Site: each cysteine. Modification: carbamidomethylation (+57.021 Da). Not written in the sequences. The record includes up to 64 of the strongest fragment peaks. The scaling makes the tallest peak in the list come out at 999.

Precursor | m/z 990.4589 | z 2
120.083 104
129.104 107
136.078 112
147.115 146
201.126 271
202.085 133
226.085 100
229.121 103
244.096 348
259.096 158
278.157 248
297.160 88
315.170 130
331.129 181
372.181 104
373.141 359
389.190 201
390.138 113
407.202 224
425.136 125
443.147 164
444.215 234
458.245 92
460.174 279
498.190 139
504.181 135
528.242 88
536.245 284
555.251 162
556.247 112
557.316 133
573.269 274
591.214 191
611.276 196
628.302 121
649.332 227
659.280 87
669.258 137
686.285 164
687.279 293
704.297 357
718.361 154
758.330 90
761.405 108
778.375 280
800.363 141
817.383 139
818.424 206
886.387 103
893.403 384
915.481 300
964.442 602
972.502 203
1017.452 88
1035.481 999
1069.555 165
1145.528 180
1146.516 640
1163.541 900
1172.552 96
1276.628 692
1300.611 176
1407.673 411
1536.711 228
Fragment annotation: 147.115 = y1 +K | 278.157 = y2 +M | 407.202 = y3 +E | 536.245 = y4 +E | 649.332 = y5 +L | 778.375 = y6 +E | 893.403 = y7 +D | 964.442 = y8 +A | 1035.481 = y9 +A | 1163.541 = y10 +Q | 1276.628 = y11 +I | 1407.673 = y12 +M | 1536.711 = y13 +E | 201.126 = b2 +LS | 315.170 = b3 +N | 444.215 = b4 +E | 704.297 = b6 +EM | 817.383 = b7 +I | 129.104 = y1-H2O | 389.190 = y3-H2O | 1145.528 = y10-H2O | 1146.516 = y10-NH3 | 573.269 = y10-H2O²⁺ | 297.160 = b3-H2O | 555.251 = b5-H2O | 686.285 = b6-H2O | 687.279 = b6-NH3 | 800.363 = b7-NH3 | 202.085 = internal SN | 226.085 = internal NE-H2O | 244.096 = internal NE | 259.096 = internal EE | 331.129 = internal SNE | 372.181 = internal ELE | 373.141 = internal NEE | 390.138 = internal EEM | 460.174 = internal SNEE | 504.181 = internal NEEM
Leading candidate: LSNEEMIQAADELEEMK 99%
Molecular formula: C81H134N20O33S2
Calculated mass: 1978.8864 Da
Protein match: Transcription elongation factor A protein-like 1 (TCEAL1, Q15170)
Location: 122-138
Protein's organism: Homo sapiens

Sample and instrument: The sample material stems from Homo sapiens. MS/MS fragmentation: HCD.